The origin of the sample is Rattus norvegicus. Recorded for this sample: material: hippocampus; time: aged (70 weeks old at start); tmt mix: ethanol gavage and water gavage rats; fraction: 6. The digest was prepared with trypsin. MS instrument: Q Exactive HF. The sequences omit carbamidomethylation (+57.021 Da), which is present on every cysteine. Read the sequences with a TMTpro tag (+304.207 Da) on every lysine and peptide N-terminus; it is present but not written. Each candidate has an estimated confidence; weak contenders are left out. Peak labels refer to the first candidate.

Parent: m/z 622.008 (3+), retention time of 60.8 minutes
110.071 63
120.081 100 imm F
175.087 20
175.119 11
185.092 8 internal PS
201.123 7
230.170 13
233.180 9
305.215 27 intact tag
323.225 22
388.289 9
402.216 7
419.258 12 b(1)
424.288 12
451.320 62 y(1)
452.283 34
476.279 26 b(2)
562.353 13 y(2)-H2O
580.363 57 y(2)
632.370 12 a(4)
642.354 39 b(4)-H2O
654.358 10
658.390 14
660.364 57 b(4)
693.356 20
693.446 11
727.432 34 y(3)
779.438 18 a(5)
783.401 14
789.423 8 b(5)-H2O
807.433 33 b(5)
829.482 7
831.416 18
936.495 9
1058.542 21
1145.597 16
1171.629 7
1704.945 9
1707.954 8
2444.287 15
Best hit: NGPSFQTTFEK (confidence 0.99)
Modifications: only the fixed ones
Calculated monoisotopic mass: 1863.0024 Da
Matched intensity: 57%
Bond coverage: 7 of 10
Protein: Vacuolar protein sorting 13 homolog C (Vps13c, A0A8I5ZMR7)
Residues: 977-987
Taxon: Rattus norvegicus